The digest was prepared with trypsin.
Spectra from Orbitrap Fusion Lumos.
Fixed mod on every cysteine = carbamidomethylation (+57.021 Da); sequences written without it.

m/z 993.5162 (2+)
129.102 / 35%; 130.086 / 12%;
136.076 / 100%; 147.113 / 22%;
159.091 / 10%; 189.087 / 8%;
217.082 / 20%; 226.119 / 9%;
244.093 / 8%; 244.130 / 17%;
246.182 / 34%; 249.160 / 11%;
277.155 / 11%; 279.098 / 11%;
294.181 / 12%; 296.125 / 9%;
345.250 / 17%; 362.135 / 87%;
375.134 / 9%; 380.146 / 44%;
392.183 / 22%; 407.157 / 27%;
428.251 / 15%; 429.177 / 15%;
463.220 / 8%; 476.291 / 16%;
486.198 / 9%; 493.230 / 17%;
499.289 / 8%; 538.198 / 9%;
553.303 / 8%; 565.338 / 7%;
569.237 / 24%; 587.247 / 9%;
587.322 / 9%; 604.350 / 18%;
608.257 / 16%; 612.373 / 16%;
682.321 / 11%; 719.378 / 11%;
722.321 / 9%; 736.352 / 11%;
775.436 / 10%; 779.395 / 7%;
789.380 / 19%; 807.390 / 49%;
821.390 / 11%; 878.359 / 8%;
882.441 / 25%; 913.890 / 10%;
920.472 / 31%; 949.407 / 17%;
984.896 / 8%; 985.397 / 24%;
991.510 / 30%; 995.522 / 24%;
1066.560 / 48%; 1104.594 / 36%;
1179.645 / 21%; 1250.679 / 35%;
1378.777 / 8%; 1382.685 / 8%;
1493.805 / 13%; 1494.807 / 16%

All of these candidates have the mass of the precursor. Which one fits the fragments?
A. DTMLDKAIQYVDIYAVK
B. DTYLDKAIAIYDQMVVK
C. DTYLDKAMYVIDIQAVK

Best fit: B

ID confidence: 99%
Identified fragments: {"129.102": "y1-H2O", "130.086": "y1-NH3", "136.076": "Imm-Y", "147.113": "y1", "189.087": "a2", "217.082": "b2", "244.093": "internal DQ", "244.130": "internal DK", "246.182": "y2", "249.160": "internal YL-CO", "277.155": "internal YL", "279.098": "internal YD", "345.250": "y3", "362.135": "b3-H2O", "375.134": "internal DQM", "380.146": "b3", "392.183": "internal YLD", "407.157": "internal YDQ", "428.251": "internal LDKA", "463.220": "internal AIYD", "476.291": "y4", "493.230": "b4", "538.198": "internal YDQM", "587.322": "y5-NH3", "604.350": "y5", "608.257": "b5", "719.378": "y6", "736.352": "b6", "779.395": "a7", "789.380": "b7-H2O", "807.390": "b7", "821.390": "b14++", "882.441": "y7", "920.472": "b8", "991.510": "b9", "995.522": "y8", "1066.560": "y9", "1104.594": "b10", "1179.645": "y10", "1250.679": "y11", "1378.777": "y12", "1382.685": "b12", "1493.805": "y13", "1494.807": "y13 iso1"}